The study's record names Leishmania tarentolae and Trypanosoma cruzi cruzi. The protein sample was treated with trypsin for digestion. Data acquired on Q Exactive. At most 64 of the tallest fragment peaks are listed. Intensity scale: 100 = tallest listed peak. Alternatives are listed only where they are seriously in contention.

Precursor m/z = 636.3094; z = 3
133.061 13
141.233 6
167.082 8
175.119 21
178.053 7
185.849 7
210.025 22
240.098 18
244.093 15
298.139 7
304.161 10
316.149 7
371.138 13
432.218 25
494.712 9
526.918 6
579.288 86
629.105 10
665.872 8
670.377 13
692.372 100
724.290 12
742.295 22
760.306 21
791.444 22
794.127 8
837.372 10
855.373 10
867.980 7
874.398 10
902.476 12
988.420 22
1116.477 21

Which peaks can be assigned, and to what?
{"y_1": 175.119, "y_2": 304.161, "y_3": 432.218, "y_4": 579.288, "y_5": 692.372, "y_6": 791.444, "b_7": 760.306, "b_9": 988.420, "b_9(2+)": 494.712, "b_10": 1116.477, "y_7-NH3": 902.476, "b_7-H2O": 742.295, "b_8-H2O": 855.373, "int. DQ": 244.093, "int. SID-H2O": 298.139, "int. SID": 316.149}

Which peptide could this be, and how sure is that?
EAFHGMSIDQVIFQER
Confidence: 99%